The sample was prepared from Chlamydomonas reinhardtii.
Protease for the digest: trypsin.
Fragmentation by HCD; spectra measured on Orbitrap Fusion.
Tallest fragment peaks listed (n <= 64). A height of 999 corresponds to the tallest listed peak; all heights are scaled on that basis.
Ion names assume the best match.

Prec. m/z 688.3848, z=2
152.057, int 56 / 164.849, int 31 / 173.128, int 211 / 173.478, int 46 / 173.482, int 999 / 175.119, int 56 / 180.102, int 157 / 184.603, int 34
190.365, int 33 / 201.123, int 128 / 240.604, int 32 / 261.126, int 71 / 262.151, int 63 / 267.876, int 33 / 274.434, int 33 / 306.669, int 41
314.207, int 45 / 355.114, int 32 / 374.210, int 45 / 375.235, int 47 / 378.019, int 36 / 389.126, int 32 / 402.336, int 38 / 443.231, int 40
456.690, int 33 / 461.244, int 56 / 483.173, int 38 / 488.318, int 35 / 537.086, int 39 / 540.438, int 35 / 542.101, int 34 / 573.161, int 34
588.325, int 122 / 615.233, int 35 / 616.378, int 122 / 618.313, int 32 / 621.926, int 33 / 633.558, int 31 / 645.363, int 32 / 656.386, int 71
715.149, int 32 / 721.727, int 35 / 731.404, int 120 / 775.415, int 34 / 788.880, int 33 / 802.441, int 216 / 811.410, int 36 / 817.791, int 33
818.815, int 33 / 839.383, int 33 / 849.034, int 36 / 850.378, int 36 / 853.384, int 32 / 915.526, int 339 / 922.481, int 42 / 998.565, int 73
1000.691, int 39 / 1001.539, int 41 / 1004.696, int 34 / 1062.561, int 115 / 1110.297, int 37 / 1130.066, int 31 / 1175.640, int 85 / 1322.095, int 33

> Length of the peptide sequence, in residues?
12 residues.

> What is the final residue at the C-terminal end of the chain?
Arginine (R).

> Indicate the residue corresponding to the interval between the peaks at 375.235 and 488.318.
Observed 113.083, residue mass 113.084, matched to leucine or isoleucine (L/I).

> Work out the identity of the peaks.
a2 = 173.13; y1 = 175.12; b2 = 201.12; y2 = 262.15; b3 = 314.21; internal LM(+15.99)L = 374.21; y3 = 375.24; b4-H2O = 443.23; b4 = 461.24; y4 = 488.32; y10²⁺ = 588.33; y5 = 616.38; b6 = 645.36; prec-CH4SO²⁺ = 656.39; y6 = 731.40; y7 = 802.44; y8 = 915.53; y9-CH4SO = 998.57; b9 = 1001.54; y9 = 1062.56; y10 = 1175.64

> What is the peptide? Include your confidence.
TVLM(+15.99)LADQLLSR
Estimated probability: 99%
Could also be: none close

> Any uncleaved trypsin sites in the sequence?
None.